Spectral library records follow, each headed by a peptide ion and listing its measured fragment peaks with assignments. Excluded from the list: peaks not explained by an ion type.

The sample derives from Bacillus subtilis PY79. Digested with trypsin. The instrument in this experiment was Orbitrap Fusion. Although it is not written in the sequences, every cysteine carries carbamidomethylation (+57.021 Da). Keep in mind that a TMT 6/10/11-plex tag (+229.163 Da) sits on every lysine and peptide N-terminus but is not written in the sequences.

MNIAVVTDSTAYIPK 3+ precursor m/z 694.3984
136.076 / 163 immonium Y
230.171 / 506 intact tag
376.277 / 458 y1
473.330 / 999 y2
475.255 / 56 b2
586.414 / 82 y3
588.340 / 174 b3
659.377 / 676 b4
749.478 / 77 y4
758.444 / 917 b5
857.513 / 375 b6
940.552 / 58 b7-H2O
958.562 / 156 b7
1073.587 / 86 b8
Match probability: 0.99

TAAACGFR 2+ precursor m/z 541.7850
120.081 / 338 immonium F
158.093 / 194 y1-NH3
175.119 / 526 y1
230.170 / 999 intact tag
303.224 / 106 a1
305.161 / 110 y2-NH3
331.218 / 215 b1
362.183 / 104 y3-NH3
379.210 / 85 y3
402.256 / 201 b2
473.293 / 569 b3
522.214 / 146 y4-NH3
544.331 / 445 b4
676.366 / 116 a5
681.315 / 181 y6
704.362 / 300 b5
752.353 / 317 y7
761.383 / 549 b6
Match probability: 0.99

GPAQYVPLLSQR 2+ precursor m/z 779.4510
136.076 / 109 immonium Y
175.119 / 223 y1
183.150 / 98 PL-CO internal
211.145 / 153 PL internal
216.099 / 56 SQ internal
230.171 / 484 intact tag
259.198 / 97 a1
286.152 / 57 y2-NH3
287.193 / 218 b1
297.157 / 131 PAQ internal
324.229 / 78 PLL internal
373.185 / 67 y3-NH3
390.211 / 50 y3
427.288 / 121 a3
455.283 / 119 b3
460.221 / 54 PAQY internal
503.296 / 56 y4
555.347 / 111 a4
583.342 / 593 b4
696.406 / 155 y6-NH3
713.433 / 383 y6
718.411 / 255 a5
746.406 / 706 b5
812.501 / 123 y7
817.479 / 175 a6
845.474 / 546 b6
975.565 / 179 y8
1027.616 / 51 a8
1055.610 / 118 b8
1103.623 / 88 y9
1174.658 / 84 y10
1271.712 / 214 y11
1557.897 / 999 p
Match probability: 0.99

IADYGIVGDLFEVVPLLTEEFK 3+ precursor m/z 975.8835
120.081 / 157 immonium F
183.150 / 121 PL-CO internal
211.145 / 129 PL internal
230.171 / 171 intact tag
233.165 / 33 LF-CO internal
249.124 / 37 FE-CO internal
261.161 / 30 LF internal
272.125 / 181 VGD internal
277.119 / 121 FE internal
286.141 / 29 GDL internal
324.229 / 45 PLL internal
343.255 / 53 b1
376.277 / 194 y1
414.293 / 52 b2
523.346 / 215 y2
529.320 / 207 b3
652.389 / 159 y3
692.384 / 93 b4
749.405 / 550 b5
781.432 / 129 y4
834.495 / 127 a6
862.490 / 999 b6
882.479 / 246 y5
961.558 / 361 b7
977.546 / 33 y6-H2O
995.564 / 137 y6
1018.580 / 83 b8
1108.648 / 38 y7
1133.606 / 736 b9
1187.687 / 41 y8-H2O
1205.700 / 488 y8
1246.690 / 182 b10
1304.768 / 41 y9
Match probability: 0.99

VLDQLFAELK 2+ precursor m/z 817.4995
120.081 / 234 immonium F
230.170 / 999 intact tag
301.244 / 152 a1
329.239 / 254 b1
376.277 / 519 y1
442.324 / 95 b2
489.361 / 251 y2
557.351 / 401 b3
618.404 / 82 y3
685.411 / 223 b4
689.442 / 104 y4
798.495 / 204 b5
836.510 / 161 y5
945.562 / 100 b6
1016.600 / 78 b7
1077.650 / 91 y7
1145.643 / 125 b8
1305.756 / 81 y9
Match probability: 0.99